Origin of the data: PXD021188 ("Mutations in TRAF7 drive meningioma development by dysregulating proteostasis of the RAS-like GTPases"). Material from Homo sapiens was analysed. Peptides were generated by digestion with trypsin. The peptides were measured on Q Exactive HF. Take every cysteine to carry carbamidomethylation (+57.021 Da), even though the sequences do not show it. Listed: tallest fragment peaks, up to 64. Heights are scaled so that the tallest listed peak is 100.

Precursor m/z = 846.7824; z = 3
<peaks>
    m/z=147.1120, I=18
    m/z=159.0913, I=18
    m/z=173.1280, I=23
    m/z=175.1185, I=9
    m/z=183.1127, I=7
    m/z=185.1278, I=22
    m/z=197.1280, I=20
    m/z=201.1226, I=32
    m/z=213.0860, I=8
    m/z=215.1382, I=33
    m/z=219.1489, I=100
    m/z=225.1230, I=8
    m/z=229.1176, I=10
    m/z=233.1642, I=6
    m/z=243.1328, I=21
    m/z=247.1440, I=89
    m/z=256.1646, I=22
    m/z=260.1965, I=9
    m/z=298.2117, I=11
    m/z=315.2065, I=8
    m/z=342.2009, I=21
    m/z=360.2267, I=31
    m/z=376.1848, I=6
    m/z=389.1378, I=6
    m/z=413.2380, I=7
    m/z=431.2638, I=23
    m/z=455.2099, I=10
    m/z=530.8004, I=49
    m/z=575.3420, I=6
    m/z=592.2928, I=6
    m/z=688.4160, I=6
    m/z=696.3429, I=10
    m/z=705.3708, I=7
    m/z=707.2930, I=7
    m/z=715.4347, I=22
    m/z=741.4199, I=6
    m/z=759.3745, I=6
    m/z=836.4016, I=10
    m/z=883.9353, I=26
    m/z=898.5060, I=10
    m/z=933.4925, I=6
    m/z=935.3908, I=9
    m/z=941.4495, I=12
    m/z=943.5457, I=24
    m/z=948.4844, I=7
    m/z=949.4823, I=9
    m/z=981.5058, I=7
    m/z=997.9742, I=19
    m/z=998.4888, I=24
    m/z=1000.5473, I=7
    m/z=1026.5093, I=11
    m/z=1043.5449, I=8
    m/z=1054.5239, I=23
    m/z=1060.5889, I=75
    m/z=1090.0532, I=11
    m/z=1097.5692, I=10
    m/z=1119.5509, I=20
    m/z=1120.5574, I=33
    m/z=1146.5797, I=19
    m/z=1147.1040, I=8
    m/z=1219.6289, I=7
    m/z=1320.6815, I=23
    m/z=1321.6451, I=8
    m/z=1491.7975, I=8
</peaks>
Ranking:
1) FVLALLDLFDSEDPRERDFLK [0.90]
Modified residues: none
Formula: C117H180N28O35
Precursor error: +3.5 ppm
Bond coverage: 9 of 20
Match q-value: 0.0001
Protein's organism: Homo sapiens
Order taken from the database: F1-V2, L8-D10, S11-D13, P14-F19
Fragment matches: 147.1120 -> y1, 260.1965 -> y2, 1060.5889 -> y8, 530.8004 -> y8(2+), 696.3429 -> y11(2+), 883.9353 -> y14(2+), 941.4495 -> y15(2+), 1054.5239 -> y17(2+), 1090.0532 -> y18(2+), 1146.5797 -> y19(2+), 247.1440 -> b2, 360.2267 -> b3, 431.2638 -> b4, 1043.5449 -> y8-NH3, 219.1489 -> a2, 185.1278 -> int(LA), 201.1226 -> int(LD-CO), 213.0860 -> int(DP), 229.1176 -> int(LD), 298.2117 -> int(LAL), 342.2009 -> int(LLD), 376.1848 -> int(DLF), 413.2380 -> int(ALLD)